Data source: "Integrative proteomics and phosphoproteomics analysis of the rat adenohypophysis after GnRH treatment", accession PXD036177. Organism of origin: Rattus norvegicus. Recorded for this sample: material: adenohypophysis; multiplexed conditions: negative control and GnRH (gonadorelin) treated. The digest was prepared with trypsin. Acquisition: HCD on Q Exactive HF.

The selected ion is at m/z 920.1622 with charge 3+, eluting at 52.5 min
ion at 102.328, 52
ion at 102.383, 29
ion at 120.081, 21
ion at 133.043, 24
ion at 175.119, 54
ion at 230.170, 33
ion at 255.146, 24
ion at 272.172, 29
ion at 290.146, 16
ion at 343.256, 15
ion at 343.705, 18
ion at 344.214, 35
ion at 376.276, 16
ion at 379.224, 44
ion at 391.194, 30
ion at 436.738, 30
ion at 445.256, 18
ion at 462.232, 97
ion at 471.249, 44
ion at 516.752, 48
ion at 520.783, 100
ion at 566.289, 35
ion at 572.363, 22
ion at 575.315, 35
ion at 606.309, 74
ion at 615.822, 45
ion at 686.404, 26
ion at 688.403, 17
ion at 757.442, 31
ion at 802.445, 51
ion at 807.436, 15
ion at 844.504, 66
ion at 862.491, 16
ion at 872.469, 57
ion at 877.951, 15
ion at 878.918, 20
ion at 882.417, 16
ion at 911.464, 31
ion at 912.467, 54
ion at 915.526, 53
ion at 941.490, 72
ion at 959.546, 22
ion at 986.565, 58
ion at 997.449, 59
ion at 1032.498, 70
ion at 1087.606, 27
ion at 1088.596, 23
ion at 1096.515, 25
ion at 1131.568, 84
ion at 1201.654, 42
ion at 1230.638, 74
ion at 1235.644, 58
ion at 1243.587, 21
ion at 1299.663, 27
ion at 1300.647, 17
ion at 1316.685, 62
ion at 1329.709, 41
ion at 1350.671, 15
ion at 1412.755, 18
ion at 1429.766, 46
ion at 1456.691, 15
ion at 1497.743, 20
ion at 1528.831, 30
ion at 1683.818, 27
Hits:
- (tmt)-LTQNADC(cam)VVVLDNTALNLIATDR - very high
Formula: C114[13C]4H201N32[15N]O40S
Calculated monoisotopic mass: 2757.4534 Da
Mass error: +4.1 ppm
Bond coverage: 21 of 22
Source protein: Tubulin gamma-1 chain (Tubg1, P83888)
Protein positions: 195-217
Precursor neutral mass: 2757.465 Da
Peaks accounted for: 175.119 is y1, 290.146 is y2, 391.194 is y3, 462.232 is y4, 575.315 is y5, 688.403 is y6, 802.445 is y7, 915.526 is y8, 986.565 is y9, 1087.606 is y10, 1201.654 is y11, 1316.685 is y12, 1429.766 is y13, 1528.831 is y14, 343.256 is b1, 572.363 is b3, 686.404 is b4, 757.442 is b5, 872.469 is b6, 1032.498 is b7, 1131.568 is b8, 1230.638 is b9, 1329.709 is b10, 1299.663 is y12-NH3, 133.043 is Imm-C(cam), 230.170 is intact tag
Probable co-eluting peptide: (tmt)-NFDFEDVFVNIPR/2 at m/z 920.98, with 272.172 is y2, 606.309 is b3, 844.504 is y7, 882.417 is b5, 997.449 is b6, 1096.515 is b7, 1235.644 is y10, 1243.587 is b8, 1350.671 is y11, 1456.691 is b10, 1497.743 is y12